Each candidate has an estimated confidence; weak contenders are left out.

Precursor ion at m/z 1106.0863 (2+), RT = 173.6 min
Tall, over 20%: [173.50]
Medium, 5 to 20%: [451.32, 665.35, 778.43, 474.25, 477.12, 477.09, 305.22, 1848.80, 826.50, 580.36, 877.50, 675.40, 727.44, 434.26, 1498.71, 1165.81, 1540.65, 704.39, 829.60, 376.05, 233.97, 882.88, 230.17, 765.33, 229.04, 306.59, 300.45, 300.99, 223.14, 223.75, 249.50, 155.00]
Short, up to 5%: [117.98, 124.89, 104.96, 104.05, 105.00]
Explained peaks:
y1 +K(tmtpro): 451.32
y2 +E: 580.36
y3 +F: 727.44
y4 +V: 826.50
b4: 665.35
b5 +I: 778.43
b6 +V: 877.50
whole tag: 305.22
First choice: (tmtpro)-SSGEIVYC(cam)GQVFEK(tmtpro) (very high)
Chemical formula: C86[13C]14H157N19[15N]4O30S
Calculated mass: 2210.1539 Da
Bonds covered: 7 of 13
Protein match: Large ribosomal subunit protein eL20 (Rpl18a, P62717)
Location: 57-70
Protein's organism: Mus musculus

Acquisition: The material is from Mus musculus. Cleavage enzyme: trypsin. Spectra were recorded on Orbitrap Fusion using HCD fragmentation.